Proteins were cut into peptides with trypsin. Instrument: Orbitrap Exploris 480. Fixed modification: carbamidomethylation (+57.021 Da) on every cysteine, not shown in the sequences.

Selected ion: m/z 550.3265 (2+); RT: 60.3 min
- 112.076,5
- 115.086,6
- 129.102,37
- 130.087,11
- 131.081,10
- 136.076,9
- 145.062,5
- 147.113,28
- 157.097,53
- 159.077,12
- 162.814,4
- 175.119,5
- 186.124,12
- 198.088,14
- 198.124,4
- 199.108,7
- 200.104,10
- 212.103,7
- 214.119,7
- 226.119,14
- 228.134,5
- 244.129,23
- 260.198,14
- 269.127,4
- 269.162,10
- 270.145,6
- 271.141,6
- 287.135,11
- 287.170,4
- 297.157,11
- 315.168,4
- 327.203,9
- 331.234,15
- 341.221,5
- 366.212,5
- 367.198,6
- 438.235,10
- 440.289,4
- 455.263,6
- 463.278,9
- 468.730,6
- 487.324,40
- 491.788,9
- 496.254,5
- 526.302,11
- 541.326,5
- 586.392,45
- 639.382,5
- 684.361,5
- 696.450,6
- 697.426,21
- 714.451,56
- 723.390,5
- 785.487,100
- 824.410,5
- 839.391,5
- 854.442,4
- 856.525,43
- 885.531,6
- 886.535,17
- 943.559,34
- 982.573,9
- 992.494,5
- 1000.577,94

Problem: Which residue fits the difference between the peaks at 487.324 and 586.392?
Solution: Peak-to-peak difference 99.068; matches valine (V), residue mass 99.068.

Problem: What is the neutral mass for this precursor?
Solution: 1098.638 Da, from (m/z − 1.00728) × 2.

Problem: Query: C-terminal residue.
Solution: Residue: lysine (K).

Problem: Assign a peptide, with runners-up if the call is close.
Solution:
- VGSAAQVK(+27.99)ALK | 90%

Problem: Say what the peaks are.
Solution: 129.102: a_2, 130.087: y_1-NH3, 131.081: int(SA-CO), 145.062: int(GS), 147.113: y_1, 157.097: b_2, 159.077: int(SA), 200.104: int(AQ), 226.119: b_3-H2O, 228.134: int(QV), 244.129: b_3, 260.198: y_2, 271.141: int(AAQ), 287.135: int(GSAA), 287.170: a_4, 297.157: b_4-H2O, 315.168: b_4, 327.203: int(VK(+27.99)A), 331.234: y_3, 341.221: int(K(+27.99)AL), 440.289: int(VK(+27.99)AL), 455.263: int(AQVK(+27.99)), 463.278: y_9-H2O++, 487.324: y_4, 491.788: y_10-H2O++, 496.254: b_6-H2O, 541.326: precursor-H2O++, 586.392: y_5, 697.426: y_6-NH3, 714.451: y_6, 785.487: y_7, 856.525: y_8, 943.559: y_9, 982.573: y_10-H2O, 1000.577: y_10

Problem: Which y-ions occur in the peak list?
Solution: y1, y2, y3, y4, y5, y6, y7, y8, y9 and y10.

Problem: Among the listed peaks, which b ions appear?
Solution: b2, b3 and b4.